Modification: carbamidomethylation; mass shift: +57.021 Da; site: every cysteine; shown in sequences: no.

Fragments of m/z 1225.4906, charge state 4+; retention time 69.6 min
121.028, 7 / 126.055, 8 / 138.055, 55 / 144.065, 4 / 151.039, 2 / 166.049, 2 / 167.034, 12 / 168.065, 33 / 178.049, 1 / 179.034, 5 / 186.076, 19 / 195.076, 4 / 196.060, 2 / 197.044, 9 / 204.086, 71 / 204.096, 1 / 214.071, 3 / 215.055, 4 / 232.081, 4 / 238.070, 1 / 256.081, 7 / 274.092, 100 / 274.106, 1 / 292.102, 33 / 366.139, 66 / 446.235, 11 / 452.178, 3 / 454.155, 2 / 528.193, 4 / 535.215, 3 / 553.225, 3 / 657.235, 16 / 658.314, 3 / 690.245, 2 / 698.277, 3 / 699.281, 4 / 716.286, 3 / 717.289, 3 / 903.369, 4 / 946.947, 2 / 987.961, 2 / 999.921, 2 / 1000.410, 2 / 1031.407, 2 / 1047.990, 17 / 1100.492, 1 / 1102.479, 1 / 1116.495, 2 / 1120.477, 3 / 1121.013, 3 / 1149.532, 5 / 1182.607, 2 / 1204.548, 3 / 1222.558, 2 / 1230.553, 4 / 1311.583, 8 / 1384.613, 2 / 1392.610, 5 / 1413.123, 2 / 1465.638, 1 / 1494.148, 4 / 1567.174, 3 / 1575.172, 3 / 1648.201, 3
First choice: unassigned
Precursor neutral mass: 4897.933 Da

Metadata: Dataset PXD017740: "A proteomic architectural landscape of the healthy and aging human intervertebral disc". The sample was prepared from Homo sapiens. Sample conditions: material: intervertebral disc; extract: 4M guanidine hydrochloride extract, tryptic peptides; fraction: high pH reversed-phase fraction 2. Protein cleavage by trypsin. MS/MS on Orbitrap Fusion Lumos, fragmentation by HCD.